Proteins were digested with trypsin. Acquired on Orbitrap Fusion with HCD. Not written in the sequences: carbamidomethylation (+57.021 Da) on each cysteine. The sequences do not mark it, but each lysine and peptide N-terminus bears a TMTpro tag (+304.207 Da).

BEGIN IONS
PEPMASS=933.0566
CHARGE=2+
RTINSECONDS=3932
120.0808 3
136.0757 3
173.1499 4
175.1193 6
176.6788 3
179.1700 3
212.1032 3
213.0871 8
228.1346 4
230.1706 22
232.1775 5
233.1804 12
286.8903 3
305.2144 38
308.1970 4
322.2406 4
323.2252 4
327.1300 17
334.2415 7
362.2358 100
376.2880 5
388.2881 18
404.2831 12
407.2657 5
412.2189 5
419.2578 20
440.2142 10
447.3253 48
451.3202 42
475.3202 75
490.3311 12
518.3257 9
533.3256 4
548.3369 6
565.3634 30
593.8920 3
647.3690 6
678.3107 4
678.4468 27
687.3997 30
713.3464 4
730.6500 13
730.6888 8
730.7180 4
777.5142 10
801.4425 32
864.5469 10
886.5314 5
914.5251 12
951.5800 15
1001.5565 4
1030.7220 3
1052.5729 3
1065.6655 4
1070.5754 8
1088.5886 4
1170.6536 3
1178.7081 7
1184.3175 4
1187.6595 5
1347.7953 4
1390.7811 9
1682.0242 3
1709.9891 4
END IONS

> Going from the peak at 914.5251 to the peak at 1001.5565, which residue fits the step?
That is a gap of 87.0314, so it matches serine (S) (residue mass 87.0320).

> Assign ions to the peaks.
451.3202 [y1], 565.3634 [y2], 678.4468 [y3], 777.5142 [y4], 864.5469 [y5], 951.5800 [y6], 1178.7081 [y8], 647.3690 [y9(2+)], 1390.7811 [y10], 362.2358 [b1], 475.3202 [b2], 687.3997 [b4], 801.4425 [b5], 914.5251 [b6], 1001.5565 [b7], 1088.5886 [b8], 1187.6595 [b9], 548.3369 [y2-NH3], 1070.5754 [b8-H2O], 334.2415 [a1], 447.3253 [a2], 886.5314 [a6], 213.0871 [internal PD], 228.1346 [internal NI], 327.1300 [internal PDN], 440.2142 [internal LPDN], 305.2144 [cleaved tag]

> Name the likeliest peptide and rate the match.
GLPDNISSVLNK
Conf.: 99%
Next best: n/a

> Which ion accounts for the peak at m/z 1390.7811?
For m/z 1390.7811, the assignment is y10: the last 10 residues (PDNISSVLNK), charge 1+.